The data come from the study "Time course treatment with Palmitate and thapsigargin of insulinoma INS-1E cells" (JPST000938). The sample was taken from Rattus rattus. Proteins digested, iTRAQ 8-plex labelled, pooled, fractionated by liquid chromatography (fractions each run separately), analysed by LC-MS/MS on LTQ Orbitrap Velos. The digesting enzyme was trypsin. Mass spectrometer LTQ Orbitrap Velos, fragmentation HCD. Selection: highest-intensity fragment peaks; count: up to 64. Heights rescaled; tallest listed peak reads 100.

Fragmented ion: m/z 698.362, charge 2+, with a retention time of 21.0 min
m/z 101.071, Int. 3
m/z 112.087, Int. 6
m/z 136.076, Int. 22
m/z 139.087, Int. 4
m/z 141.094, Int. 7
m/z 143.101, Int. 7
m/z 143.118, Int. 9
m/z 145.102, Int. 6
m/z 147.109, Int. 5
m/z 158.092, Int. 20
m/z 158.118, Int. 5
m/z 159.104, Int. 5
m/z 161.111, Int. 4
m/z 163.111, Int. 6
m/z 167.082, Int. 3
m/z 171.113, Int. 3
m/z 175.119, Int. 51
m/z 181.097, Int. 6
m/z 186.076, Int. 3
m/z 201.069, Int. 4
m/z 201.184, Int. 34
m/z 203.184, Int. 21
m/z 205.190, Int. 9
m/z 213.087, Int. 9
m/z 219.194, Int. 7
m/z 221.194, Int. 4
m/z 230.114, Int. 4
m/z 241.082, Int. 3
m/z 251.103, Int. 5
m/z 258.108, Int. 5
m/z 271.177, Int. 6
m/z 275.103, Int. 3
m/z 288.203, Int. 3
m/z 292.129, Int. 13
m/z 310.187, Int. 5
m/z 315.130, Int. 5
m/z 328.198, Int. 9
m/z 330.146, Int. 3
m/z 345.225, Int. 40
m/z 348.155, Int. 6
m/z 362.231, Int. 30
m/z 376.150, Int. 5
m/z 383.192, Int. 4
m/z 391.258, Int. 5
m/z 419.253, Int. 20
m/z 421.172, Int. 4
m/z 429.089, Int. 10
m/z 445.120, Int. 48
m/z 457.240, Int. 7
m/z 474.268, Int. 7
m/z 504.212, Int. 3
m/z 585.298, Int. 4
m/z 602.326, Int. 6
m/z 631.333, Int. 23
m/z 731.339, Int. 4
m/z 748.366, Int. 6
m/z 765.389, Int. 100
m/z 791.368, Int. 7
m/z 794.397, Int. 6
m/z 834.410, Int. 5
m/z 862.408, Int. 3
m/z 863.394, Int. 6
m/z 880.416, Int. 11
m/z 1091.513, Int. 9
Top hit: (itraq8)-GGPN(deam)YQEGLR [0.99]
PTMs: an iTRAQ 8-plex tag on the N-terminus and deamidation on N4
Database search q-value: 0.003
Precursor neutral mass: 1394.709 Da
Ion assignments:
m/z 101.071, Int. 3 immonium Q
m/z 112.087, Int. 6 immonium R-NH3
m/z 136.076, Int. 22 immonium Y
m/z 139.087, Int. 4 none
m/z 141.094, Int. 7 none
m/z 143.101, Int. 7 none
m/z 143.118, Int. 9 int. GL-CO
m/z 145.102, Int. 6 none
m/z 147.109, Int. 5 none
m/z 158.092, Int. 20 y1-NH3
m/z 158.118, Int. 5 none
m/z 159.104, Int. 5 none
m/z 161.111, Int. 4 none
m/z 163.111, Int. 6 none
m/z 167.082, Int. 3 none
m/z 171.113, Int. 3 int. GL
m/z 175.119, Int. 51 y1
m/z 181.097, Int. 6 none
m/z 186.076, Int. 3 none
m/z 201.069, Int. 4 none
m/z 201.184, Int. 34 none
m/z 203.184, Int. 21 none
m/z 205.190, Int. 9 none
m/z 213.087, Int. 9 int. PN(deam)
m/z 219.194, Int. 7 none
m/z 221.194, Int. 4 none
m/z 230.114, Int. 4 int. QE-CO
m/z 241.082, Int. 3 none
m/z 251.103, Int. 5 none
m/z 258.108, Int. 5 int. QE
m/z 271.177, Int. 6 y2-NH3
m/z 275.103, Int. 3 none
m/z 288.203, Int. 3 y2
m/z 292.129, Int. 13 int. YQ
m/z 310.187, Int. 5 none
m/z 315.130, Int. 5 int. QEG
m/z 328.198, Int. 9 y3-NH3
m/z 330.146, Int. 3 none
m/z 345.225, Int. 40 y3
m/z 348.155, Int. 6 none
m/z 362.231, Int. 30 b1
m/z 376.150, Int. 5 int. PN(deam)Y
m/z 383.192, Int. 4 none
m/z 391.258, Int. 5 a2
m/z 419.253, Int. 20 b2
m/z 421.172, Int. 4 int. YQE
m/z 429.089, Int. 10 none
m/z 445.120, Int. 48 none
m/z 457.240, Int. 7 y4-NH3
m/z 474.268, Int. 7 y4
m/z 504.212, Int. 3 int. PN(deam)YQ
m/z 585.298, Int. 4 y5-NH3
m/z 602.326, Int. 6 y5
m/z 631.333, Int. 23 b4
m/z 731.339, Int. 4 none
m/z 748.366, Int. 6 y6-NH3
m/z 765.389, Int. 100 y6
m/z 791.368, Int. 7 none
m/z 794.397, Int. 6 b5
m/z 834.410, Int. 5 none
m/z 862.408, Int. 3 y7-H2O
m/z 863.394, Int. 6 y7-NH3
m/z 880.416, Int. 11 y7
m/z 1091.513, Int. 9 none